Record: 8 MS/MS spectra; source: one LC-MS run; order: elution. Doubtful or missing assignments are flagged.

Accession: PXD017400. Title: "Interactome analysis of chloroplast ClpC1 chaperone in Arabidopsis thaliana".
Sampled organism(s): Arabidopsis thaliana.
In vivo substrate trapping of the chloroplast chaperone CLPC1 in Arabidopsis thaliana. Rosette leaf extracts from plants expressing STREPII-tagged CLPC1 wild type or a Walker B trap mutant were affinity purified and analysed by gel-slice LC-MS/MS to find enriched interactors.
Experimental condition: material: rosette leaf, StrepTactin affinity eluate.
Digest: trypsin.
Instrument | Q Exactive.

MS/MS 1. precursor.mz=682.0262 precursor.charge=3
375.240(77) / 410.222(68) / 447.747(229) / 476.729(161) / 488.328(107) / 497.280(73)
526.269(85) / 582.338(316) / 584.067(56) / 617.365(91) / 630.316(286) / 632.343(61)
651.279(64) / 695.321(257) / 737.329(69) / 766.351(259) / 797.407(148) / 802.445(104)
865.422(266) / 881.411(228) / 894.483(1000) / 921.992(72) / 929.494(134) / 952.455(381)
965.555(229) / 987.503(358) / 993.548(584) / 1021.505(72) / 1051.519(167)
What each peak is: 881.411 -> y8, 952.455 -> y9, 476.729 -> y9^2+, 1051.519 -> y10, 526.269 -> y10^2+, 582.338 -> b5, 894.483 -> b9, 447.747 -> b9^2+, 993.548 -> b10, 497.280 -> b10^2+, 865.422 -> b17^2+, 929.494 -> b18^2+, 410.222 -> b8-H2O^2+, 965.555 -> a10
Hits:
* RQPSLPSAGVVAGENEHKPA - 0.90
Chemical formula: C87H142N28O29; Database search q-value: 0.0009; Observed mass: 2043.057 Da; Cleavage: one end was not made by the enzyme

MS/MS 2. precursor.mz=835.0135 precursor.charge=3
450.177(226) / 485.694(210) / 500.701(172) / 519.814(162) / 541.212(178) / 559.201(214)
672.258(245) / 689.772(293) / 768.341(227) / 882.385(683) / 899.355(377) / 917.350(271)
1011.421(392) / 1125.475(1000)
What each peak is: 768.341 -> y6, 882.385 -> y7, 1011.421 -> y8, 1125.475 -> y9, 672.258 -> b7, 917.350 -> b10, 689.772 -> b14^2+, 899.355 -> b10-H2O, 450.177 -> b10-H2O^2+, 485.694 -> b11-H2O^2+
Hits:
* SSHSDGTGSTAENFNENDEDYVK - 0.90
Chemical formula: C101H147N29O46; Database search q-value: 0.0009; Observed mass: 2502.019 Da; Cleavage: one end was not made by the enzyme

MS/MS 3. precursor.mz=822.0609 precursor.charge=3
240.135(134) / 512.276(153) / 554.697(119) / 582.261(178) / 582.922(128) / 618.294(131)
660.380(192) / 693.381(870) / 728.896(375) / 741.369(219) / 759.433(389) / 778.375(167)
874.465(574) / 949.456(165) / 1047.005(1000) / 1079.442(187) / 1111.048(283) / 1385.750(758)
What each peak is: 660.380 -> y6, 759.433 -> y7, 874.465 -> y8, 1385.750 -> y13, 693.381 -> y13^2+, 728.896 -> y14^2+, 1047.005 -> y20^2+, 1111.048 -> y21^2+, 1079.442 -> b10
Hits:
* DQKGGDEDYAPGTQKN[Deamidated]VSGEVIR - 0.90
Chemical formula: C102H162N30O41; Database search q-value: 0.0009; Observed mass: 2463.161 Da

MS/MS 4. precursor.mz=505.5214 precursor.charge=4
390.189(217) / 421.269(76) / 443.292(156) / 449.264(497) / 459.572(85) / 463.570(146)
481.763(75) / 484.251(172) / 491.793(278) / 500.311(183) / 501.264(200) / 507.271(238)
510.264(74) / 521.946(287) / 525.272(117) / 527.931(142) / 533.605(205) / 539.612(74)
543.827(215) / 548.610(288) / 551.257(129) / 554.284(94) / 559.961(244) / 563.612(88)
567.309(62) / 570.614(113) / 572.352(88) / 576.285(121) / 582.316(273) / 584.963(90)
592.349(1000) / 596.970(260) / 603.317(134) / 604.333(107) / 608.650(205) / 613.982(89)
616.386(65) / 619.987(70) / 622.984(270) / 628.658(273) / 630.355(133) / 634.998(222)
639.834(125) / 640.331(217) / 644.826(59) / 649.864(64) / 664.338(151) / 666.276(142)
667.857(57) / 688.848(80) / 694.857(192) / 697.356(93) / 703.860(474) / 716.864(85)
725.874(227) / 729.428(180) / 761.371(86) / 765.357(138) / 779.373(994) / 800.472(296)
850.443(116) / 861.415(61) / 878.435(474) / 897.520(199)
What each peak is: 616.386 -> y5, 443.292 -> y7^2+, 500.311 -> y8^2+, 543.827 -> y9^2+, 592.349 -> y10^2+, 697.356 -> y12^2+, 725.874 -> y13^2+, 484.251 -> y13^3+, 521.946 -> y14^3+, 559.961 -> y15^3+, 491.793 -> y8-NH3^2+, 688.848 -> y12-NH3^2+, 716.864 -> y13-H2O^2+, 501.264 -> precursor-NH3^4+
Hits:
* VLENLGADPSNIRTQVIR, carrying an aluminium ion in place of three protons (+23.958 Da) at an undetermined site - 0.90
Observed mass: 2018.056 Da

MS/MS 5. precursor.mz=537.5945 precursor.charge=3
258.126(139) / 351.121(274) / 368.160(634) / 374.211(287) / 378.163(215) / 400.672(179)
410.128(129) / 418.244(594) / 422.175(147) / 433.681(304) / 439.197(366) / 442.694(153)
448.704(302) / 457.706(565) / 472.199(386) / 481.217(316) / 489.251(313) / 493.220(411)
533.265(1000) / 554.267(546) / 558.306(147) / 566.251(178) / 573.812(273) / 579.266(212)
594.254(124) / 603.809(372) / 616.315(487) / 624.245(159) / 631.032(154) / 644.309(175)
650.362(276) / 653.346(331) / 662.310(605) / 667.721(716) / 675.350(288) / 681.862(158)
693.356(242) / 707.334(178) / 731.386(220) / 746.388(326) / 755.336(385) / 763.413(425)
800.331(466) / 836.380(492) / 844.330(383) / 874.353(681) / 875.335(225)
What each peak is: 418.244 -> y4, 533.265 -> y5, 662.310 -> y6, 410.128 -> b3, 594.254 -> b5, 707.334 -> b6, 836.380 -> b7, 644.309 -> y6-H2O, 566.251 -> a5
Hits:
* EQQALLELEDTAAR and an aluminium ion in place of three protons (+23.958 Da), position not fixed by the fragments - 0.90
Observed mass: 1609.762 Da

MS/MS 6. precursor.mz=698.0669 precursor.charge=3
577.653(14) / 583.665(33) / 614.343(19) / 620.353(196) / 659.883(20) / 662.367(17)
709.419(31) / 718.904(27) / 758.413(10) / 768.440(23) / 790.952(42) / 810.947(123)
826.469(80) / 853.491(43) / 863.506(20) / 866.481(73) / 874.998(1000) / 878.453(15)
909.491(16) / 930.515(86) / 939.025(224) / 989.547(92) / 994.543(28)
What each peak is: 863.506 -> y8, 659.883 -> y12^2+, 709.419 -> y13^2+, 790.952 -> y14^2+, 826.469 -> y15^2+, 874.998 -> y16^2+, 583.665 -> y16^3+, 939.025 -> y17^2+, 989.547 -> y18^2+, 866.481 -> y16-NH3^2+, 930.515 -> y17-NH3^2+
Hits:
* LTQPAYVALRDAFRLGATK picked at isotope +1 - 0.90
Chemical formula: C95H155N27O26; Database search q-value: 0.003; Observed mass: 2091.179 Da (M+1 peak)

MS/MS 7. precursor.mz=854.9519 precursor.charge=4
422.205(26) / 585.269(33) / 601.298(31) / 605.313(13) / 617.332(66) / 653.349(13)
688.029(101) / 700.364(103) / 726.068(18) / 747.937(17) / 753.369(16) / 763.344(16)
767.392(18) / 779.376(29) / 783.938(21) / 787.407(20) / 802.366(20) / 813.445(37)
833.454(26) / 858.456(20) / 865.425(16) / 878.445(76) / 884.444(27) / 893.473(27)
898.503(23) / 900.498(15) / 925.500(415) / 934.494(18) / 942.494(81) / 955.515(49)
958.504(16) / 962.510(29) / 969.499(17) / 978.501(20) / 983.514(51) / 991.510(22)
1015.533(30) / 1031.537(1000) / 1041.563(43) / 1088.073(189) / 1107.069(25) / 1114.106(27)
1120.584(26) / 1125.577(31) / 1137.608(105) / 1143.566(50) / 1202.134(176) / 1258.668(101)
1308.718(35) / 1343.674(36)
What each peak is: 422.205 -> y3, 585.269 -> y4, 617.332 -> y15^3+, 1031.537 -> y17^2+, 688.029 -> y17^3+, 1088.073 -> y18^2+, 1137.608 -> y19^2+, 1202.134 -> y20^2+, 1258.668 -> y21^2+, 1120.584 -> y30^3+, 802.366 -> b9, 1143.566 -> b12, 601.298 -> internal PGDLFA
Hits:
* GGSPGDLFAVIEVIPDPVLKRDDTNILYTC[Propionamide]K - 0.35
Observed mass: 3415.778 Da

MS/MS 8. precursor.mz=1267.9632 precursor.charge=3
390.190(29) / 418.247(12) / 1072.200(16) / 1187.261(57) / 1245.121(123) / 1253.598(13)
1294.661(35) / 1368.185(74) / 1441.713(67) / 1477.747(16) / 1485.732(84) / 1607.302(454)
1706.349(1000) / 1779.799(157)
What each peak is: 418.247 -> y4, 1245.121 -> y23^2+, 1294.661 -> y24^2+, 1368.185 -> y25^2+, 1441.713 -> y26^2+, 1607.302 -> y29^2+, 1706.349 -> y31^2+
Hits:
* NQFPTPFSFFVGSTFEGAPREQQALLELEDTAAR picked at isotope +1 - 0.60
Observed mass: 3800.868 Da (M+1 peak)